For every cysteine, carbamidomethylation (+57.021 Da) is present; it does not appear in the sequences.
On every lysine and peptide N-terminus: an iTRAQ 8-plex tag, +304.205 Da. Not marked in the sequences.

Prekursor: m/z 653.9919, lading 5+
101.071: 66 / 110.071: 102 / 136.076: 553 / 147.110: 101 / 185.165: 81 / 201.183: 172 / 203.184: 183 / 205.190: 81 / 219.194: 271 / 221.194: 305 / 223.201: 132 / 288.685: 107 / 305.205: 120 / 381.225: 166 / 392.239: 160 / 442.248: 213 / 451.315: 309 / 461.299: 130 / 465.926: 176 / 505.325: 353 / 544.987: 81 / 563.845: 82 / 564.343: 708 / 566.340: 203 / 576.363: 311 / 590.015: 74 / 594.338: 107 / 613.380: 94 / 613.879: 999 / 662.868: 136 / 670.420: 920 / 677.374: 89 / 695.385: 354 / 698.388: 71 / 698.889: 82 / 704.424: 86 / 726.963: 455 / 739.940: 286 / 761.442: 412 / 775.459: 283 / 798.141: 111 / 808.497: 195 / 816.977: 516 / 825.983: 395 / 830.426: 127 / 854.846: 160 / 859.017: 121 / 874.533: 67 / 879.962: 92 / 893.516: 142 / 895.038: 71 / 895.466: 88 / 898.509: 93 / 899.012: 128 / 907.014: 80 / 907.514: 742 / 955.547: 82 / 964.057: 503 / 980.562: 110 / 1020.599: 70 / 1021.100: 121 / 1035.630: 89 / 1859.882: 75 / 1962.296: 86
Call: SLAQGLKGDATYLIVKEDK (firm)
Mods: only the fixed ones | Calculated monoisotopic mass: 3264.9368 Da | Order not fixed by the main ion series: G8-D9
Assigned peaks: 101.071 (immonium Q); 136.076 (immonium Y); 392.239 (b1); 451.315 (y1); 505.325 (b2); 564.343 (y4^2); 566.340 (y2); 576.363 (b3); 613.879 (y5^2); 670.420 (y6^2); 677.374 (y3-H2O); 695.385 (y3); 704.424 (b4); 726.963 (y7^2); 739.940 (b9^2); 761.442 (b5); 775.459 (b10^2); 798.141 (y13^3); 808.497 (y8^2); 816.977 (b11-H2O^2); 825.983 (b11^2); 854.846 (y15^3); 859.017 (y9^2); 874.533 (b6); 898.509 (b12-H2O^2); 899.012 (b12-H2O^2 iso1); 907.514 (b12^2); 955.547 (b13-NH3^2); 964.057 (b13^2); 980.562 (y12^2); 1020.599 (b14^2); 1021.100 (b14^2 iso1)

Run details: The biological source of the sample is Phaeodactylum tricornutum. Note that the instrument was LTQ Orbitrap Velos.